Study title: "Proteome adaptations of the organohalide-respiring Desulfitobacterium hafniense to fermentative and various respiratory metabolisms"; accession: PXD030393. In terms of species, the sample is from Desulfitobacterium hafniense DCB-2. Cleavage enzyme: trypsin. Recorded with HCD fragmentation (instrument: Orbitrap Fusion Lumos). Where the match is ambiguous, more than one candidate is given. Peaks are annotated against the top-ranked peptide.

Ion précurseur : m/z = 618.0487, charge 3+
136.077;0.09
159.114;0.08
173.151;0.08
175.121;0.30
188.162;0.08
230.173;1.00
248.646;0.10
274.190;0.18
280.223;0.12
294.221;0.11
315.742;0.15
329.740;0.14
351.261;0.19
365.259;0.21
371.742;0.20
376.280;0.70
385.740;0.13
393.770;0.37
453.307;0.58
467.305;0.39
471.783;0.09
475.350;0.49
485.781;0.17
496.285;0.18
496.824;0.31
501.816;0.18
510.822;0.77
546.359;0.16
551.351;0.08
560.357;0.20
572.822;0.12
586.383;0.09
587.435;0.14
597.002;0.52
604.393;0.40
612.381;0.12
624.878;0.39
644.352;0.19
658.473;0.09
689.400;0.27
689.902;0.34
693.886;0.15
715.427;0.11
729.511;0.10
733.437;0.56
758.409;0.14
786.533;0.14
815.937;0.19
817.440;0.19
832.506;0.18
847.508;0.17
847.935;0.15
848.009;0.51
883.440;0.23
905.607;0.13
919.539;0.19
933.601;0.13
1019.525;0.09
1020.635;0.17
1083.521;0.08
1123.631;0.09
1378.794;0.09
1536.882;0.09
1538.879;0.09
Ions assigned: intact tag (230.173), b1++ (294.221), b2++ (329.740), b3++ (365.259), y1 (376.280), b4++ (393.770), b5++ (467.305), y2 (475.350), b6-H2O++ (501.816), b6++ (510.822), b7-H2O++ (551.351), b7++ (560.357), y3-H2O (586.383), b1 (587.435), y3 (604.393), b8++ (624.878), b2 (658.473), b9++ (689.400), b9++ M+1 (689.902), y4-H2O (715.427), b3 (729.511), y4 (733.437), b4 (786.533), y5 (832.506), a5 (905.607), y6 (919.539), b5 (933.601), b6 (1020.635), y8 (1123.631)
Shortlist:
* [TMT6plex]-K[TMT6plex]AAGFSVEEVK[TMT6plex] (prob. 99%)
Modifications: a TMT 6/10/11-plex tag on the N-terminus, a TMT 6/10/11-plex tag on K1 and a TMT 6/10/11-plex tag on K11; Error: +9.1 ppm; Bond coverage: 10 of 10; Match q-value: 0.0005; Species: Desulfitobacterium hafniense; Precursor neutral mass: 1851.124 Da; Cleavage: one end was not made by the enzyme; Residues the ladder does not order: none